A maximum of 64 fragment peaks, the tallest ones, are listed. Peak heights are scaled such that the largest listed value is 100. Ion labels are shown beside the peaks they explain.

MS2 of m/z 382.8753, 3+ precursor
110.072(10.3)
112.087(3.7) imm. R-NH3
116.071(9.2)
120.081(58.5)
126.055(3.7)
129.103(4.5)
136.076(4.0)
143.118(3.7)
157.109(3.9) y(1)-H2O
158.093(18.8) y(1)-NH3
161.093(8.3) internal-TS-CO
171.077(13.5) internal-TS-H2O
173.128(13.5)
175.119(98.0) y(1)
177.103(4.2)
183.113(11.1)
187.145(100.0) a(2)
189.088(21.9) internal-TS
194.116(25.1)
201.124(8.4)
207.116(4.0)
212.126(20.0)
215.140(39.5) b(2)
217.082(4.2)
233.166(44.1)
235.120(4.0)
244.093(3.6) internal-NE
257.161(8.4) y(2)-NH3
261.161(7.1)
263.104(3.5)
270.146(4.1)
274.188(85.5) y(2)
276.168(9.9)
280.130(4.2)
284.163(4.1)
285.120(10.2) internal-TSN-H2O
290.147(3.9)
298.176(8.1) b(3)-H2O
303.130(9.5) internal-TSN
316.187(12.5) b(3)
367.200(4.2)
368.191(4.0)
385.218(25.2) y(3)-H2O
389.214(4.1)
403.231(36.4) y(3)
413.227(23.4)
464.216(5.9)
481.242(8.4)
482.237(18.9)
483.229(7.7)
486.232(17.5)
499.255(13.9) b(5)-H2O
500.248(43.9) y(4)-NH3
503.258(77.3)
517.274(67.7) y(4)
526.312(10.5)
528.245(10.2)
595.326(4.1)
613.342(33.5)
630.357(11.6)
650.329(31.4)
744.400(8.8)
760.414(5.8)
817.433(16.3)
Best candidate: TLTSNLNEVR
Probability: 99%
Chemical formula: C47H83N15O18; Share of listed intensity explained: 52%; Bond coverage: 6 of 9; Organism: Homo sapiens; Observed mass: 1145.604 Da; Residues whose order the peaks leave open: T1-L2, S4-L6

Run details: The sample comes from Homo sapiens. enzyme=trypsin. MS2 fragmentation method: HCD.